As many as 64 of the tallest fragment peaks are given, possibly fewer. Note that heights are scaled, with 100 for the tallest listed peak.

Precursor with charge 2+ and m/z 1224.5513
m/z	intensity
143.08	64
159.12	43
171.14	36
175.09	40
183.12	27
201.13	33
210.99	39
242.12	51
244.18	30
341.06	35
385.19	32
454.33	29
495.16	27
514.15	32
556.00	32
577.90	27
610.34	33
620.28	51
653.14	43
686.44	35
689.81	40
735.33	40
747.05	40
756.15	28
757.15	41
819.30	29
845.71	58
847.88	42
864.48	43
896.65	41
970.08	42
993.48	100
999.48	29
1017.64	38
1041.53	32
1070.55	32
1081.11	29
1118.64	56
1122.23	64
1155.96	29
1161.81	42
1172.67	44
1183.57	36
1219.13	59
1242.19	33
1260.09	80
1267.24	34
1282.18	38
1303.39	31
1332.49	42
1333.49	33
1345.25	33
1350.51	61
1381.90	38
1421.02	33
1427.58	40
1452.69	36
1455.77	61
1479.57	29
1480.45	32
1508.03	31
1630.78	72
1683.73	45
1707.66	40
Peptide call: VAIQEAEDLEDLEEEDEGTSAR, good, 90%
Modified residues: none
Formula: C99H158N26O46
Theoretical neutral mass: 2447.0824 Da
Share of listed intensity explained: 25%
Cleavages seen: 10 of 21
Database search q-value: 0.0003
From protein: La-related protein 6 (Larp6, Q8BN59)
Position in protein: 20-41
Taxon: Mus musculus
Peak identities:
a2: 143.08
b2: 171.14
y1: 175.09
y6: 620.28
y7: 735.33
y8: 864.48
y9: 993.48
y10: 1122.23
y12: 1350.51
b13: 1455.77
y13: 1479.57
y13 isotope: 1480.45
y15: 1707.66

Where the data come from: The material is from Mus musculus. Recorded for this sample: strain: Swiss; material: brain synaptic membrane fraction; time: postnatal day 15; extract: co-immunoprecipitation, on-bead tryptic digest. Peptides were generated by digestion with trypsin. The spectra come from Orbitrap Fusion, and fragmentation was by HCD. The fragment scans are low resolution (about ±0.5 m/z).